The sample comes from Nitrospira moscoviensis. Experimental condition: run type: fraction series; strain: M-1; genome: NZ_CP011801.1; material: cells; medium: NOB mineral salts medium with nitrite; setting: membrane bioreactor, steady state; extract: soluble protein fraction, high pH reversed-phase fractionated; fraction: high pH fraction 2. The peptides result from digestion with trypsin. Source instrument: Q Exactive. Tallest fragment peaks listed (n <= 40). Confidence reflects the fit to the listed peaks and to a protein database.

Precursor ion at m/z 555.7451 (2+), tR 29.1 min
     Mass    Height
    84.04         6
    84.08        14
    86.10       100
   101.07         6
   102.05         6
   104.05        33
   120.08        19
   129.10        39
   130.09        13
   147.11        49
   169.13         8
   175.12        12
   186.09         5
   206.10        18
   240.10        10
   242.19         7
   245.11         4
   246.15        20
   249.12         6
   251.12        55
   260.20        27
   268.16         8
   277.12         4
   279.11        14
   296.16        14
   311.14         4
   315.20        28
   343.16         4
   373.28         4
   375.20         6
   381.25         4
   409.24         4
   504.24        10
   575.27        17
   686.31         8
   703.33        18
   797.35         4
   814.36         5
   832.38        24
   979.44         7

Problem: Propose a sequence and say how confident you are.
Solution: MFEQAEEAR
Probability: 0.99
Runners-up: -

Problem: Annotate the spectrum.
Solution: imm(E-H2O) = 84.04, imm(Q) = 101.07, imm(E) = 102.05, imm(M) = 104.05, imm(F) = 120.08, y1 = 175.12, y2 = 246.15, a2 = 251.12, b2 = 279.11, y6-H2O²⁺ = 343.16, y3 = 375.20, y4 = 504.24, y5 = 575.27, y6-NH3 = 686.31, y6 = 703.33, y7-H2O = 814.36, y7 = 832.38, y8 = 979.44

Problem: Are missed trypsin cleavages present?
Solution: There are none.